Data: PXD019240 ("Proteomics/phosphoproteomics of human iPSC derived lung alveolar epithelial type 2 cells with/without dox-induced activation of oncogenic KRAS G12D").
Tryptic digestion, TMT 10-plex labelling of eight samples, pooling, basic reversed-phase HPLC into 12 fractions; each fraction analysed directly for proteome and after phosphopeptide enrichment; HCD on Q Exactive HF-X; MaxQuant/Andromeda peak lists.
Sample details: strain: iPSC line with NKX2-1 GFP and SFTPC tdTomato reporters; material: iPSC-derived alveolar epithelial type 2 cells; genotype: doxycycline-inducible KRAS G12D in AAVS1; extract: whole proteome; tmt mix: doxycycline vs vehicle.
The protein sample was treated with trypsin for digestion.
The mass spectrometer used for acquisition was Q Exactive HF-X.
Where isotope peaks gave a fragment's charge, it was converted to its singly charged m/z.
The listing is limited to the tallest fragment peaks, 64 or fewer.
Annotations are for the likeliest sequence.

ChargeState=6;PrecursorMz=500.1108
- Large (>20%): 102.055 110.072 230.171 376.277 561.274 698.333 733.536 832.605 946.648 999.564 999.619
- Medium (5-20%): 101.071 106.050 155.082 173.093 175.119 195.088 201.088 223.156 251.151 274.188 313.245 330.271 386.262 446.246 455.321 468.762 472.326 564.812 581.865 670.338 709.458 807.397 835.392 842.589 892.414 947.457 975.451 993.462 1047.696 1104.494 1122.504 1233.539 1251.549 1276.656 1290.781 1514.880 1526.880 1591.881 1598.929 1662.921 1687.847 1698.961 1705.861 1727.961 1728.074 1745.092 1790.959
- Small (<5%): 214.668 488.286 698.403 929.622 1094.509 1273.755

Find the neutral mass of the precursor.
Evaluating 6 × (m/z − 1.00728) gives 2994.621 Da.

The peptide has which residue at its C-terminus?
The residue is lysine (K).

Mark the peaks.
376.277 y1 | 733.536 y2 | 832.605 y3 | 946.648 y4 | 1047.696 y5 | 581.865 y6²⁺ | 1290.781 y7 | 1745.092 y9 | 446.246 b2 | 561.274 b3 | 698.333 b4 | 835.392 b5 | 892.414 b6 | 993.462 b7 | 1122.504 b8 | 1251.549 b9 | 1705.861 b11 | 929.622 y4-NH3 | 1273.755 y7-NH3 | 1728.074 y9-NH3 | 975.451 b7-H2O | 1104.494 b8-H2O | 1233.539 b9-H2O | 1687.847 b11-H2O | 670.338 a4 | 807.397 a5 | 1094.509 a8 | 195.088 int. HG | 455.321 int. PK[TMT6plex] | 698.403 int. PK[TMT6plex]QD | 101.071 Q immonium | 102.055 E immonium | 110.072 H immonium | 230.171 whole tag

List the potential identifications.
[TMT6plex]-TDDHHGTEEPK[TMT6plex]QDTNVK[TMT6plex]K[TMT6plex] - 99%

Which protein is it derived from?
Zinc finger protein 281 (ZNF281, Q9Y2X9), residues 203 to 220.